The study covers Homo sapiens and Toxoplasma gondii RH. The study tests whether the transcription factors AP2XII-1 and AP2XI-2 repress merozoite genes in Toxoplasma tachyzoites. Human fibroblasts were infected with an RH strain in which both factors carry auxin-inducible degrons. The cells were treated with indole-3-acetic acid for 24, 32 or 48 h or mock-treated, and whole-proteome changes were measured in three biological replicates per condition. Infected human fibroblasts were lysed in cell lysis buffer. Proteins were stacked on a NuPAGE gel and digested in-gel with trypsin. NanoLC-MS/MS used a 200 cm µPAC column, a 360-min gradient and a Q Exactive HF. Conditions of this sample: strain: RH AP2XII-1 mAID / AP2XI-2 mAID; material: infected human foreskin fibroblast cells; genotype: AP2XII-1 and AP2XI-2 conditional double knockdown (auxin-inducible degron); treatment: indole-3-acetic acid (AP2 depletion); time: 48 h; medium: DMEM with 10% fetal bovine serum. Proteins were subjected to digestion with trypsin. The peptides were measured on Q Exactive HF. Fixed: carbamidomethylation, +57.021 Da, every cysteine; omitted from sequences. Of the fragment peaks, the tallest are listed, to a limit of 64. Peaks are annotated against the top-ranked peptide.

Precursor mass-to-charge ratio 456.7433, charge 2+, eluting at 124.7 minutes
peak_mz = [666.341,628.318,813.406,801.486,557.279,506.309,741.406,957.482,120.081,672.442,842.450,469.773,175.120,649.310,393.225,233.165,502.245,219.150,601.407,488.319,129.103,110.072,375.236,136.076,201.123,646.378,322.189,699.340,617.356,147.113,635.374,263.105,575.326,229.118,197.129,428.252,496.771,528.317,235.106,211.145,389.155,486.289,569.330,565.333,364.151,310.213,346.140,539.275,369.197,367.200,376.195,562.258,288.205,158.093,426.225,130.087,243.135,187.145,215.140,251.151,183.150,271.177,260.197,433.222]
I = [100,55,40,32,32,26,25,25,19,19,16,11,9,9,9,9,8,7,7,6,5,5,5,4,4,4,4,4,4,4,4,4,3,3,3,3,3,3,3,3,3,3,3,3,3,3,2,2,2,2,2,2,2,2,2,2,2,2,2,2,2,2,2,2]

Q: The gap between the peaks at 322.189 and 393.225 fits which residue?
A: The gap equals 71.036 and corresponds to alanine (A), which has a residue mass of 71.037.

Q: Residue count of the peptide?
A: 7 residues in total.

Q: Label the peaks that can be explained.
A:
y1 +R	175.12
y2 +F	322.19
y3 +A	393.23
y4 +I	506.31
y5 +C	666.34
y6 +F	813.41
y1-NH3	158.09
y3-NH3	376.20
y5-NH3	649.31
b4-H2O	502.25
a2	219.15
imm(F)	120.08

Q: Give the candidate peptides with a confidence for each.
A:
* VFCIAFR	99%

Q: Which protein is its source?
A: Peptidase M16 inactive domain-containing protein (TGVEG_227948, V4ZKE2, Toxoplasma gondii), residues 249 to 255 (other genes whose proteins hold it: 1).